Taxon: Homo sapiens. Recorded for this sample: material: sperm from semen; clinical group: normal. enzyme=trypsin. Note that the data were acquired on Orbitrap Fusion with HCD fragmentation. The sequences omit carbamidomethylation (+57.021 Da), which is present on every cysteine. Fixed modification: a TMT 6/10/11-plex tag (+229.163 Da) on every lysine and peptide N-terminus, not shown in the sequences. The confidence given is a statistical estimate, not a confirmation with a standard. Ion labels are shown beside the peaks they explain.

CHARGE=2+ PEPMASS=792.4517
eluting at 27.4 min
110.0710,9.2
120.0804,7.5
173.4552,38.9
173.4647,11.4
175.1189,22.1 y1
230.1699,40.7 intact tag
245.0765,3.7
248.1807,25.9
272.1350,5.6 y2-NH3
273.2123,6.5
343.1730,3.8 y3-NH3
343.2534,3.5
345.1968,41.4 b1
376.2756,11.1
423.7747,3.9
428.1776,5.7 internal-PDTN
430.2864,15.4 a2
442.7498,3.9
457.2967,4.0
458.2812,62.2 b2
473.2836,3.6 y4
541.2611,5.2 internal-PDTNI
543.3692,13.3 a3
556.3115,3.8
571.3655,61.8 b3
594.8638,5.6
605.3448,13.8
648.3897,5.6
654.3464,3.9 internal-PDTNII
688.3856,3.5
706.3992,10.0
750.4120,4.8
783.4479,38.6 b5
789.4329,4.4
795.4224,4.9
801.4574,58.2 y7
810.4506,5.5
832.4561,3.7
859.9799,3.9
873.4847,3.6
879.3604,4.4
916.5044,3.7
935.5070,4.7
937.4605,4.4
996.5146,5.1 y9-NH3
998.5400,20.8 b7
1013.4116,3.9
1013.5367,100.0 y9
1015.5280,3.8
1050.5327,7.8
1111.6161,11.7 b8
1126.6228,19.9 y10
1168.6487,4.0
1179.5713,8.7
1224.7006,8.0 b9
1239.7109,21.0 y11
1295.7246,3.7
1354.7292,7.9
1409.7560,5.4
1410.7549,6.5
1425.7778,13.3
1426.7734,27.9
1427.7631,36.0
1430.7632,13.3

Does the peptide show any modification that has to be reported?
No, nothing to report.

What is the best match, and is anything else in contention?
DLLPDTNIIANR
Assignment confidence: 0.99

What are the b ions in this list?
b1, b2, b3, b5, b7, b8 and b9.

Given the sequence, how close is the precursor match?
The calculated m/z is 792.4514, so the error is +0.4 ppm.